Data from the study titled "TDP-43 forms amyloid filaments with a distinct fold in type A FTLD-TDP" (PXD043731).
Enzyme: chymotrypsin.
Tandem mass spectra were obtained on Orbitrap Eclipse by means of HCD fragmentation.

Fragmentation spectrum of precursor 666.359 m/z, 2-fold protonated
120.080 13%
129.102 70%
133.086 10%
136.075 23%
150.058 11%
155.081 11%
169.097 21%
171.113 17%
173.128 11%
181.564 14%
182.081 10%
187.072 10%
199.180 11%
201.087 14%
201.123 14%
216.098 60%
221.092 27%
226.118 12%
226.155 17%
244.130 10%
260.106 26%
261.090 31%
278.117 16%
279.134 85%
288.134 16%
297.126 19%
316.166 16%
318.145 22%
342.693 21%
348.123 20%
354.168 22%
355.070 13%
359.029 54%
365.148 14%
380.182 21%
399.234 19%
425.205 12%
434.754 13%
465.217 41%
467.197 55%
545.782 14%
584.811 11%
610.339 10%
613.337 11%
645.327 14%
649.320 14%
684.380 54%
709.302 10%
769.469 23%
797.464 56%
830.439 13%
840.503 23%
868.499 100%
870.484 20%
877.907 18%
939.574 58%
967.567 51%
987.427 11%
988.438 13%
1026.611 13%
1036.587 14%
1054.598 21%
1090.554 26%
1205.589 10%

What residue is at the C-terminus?
It is methionine (M).

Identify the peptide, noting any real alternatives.
RQLNTAIAVSQM (very strong, 99%)

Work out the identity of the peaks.
y1 150.058; y2-18 260.106; y2-17 261.090; y2 278.117; b6^2+ 342.693; y3-17 348.123; y3 365.148; b7^2+ 399.234; b8^2+ 434.754; b5 613.337; b6 684.380; a7 769.469; b7 797.464; a8 840.503; b8 868.499; a9 939.574; b9 967.567; a10 1026.611; b10-18 1036.587; b10 1054.598

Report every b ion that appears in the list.
b5, b6, b7, b8, b9 and b10.

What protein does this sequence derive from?
Huntingtin-interacting protein 1-related protein (HIP1R, O75146), residues 195 to 206.

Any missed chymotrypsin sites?
Uncut after L3; total 1.

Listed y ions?
y1, y2 and y3.